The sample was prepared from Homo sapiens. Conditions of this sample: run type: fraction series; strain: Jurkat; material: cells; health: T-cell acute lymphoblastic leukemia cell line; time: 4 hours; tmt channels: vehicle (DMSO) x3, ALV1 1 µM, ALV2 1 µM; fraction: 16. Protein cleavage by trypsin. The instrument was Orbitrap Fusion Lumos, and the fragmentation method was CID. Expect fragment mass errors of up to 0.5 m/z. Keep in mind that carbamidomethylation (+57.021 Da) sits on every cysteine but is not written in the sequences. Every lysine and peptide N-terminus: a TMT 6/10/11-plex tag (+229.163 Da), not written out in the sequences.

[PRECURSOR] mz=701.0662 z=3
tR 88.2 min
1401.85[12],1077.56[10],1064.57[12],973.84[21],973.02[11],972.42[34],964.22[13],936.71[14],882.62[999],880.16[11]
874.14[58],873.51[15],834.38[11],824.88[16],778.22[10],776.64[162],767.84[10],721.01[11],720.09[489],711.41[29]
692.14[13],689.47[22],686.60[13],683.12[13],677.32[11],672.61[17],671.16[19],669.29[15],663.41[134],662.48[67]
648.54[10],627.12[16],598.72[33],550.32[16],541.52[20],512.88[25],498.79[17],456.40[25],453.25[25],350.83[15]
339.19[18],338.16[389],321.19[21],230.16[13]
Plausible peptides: {"LKPNLGNGADLPN(+0.98)YR": 0.99}
Modified residues: deamidation on N13
Theoretical neutral mass: 2100.1733 Da
Error: +1.6 ppm
Matched intensity: 82%
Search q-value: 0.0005
Protein match: Nuclear migration protein nudC (NUDC, Q9Y266)
Location: 159-173
Observed mass: 2100.177 Da
Residues whose order the peaks leave open: L1-N4, G8-A9, Y14-R15
Matched peaks: b13^2 = 882.62, b10^2 = 720.09, y2 = 338.16, b11^2 = 776.64, y5 = 663.41, b9^2 = 662.48, b7^2 = 598.72, b4^2 = 456.40, b5^2 = 512.88, y3 = 453.25, y2-17 = 321.19, b6^2 = 541.52, y10 = 1077.56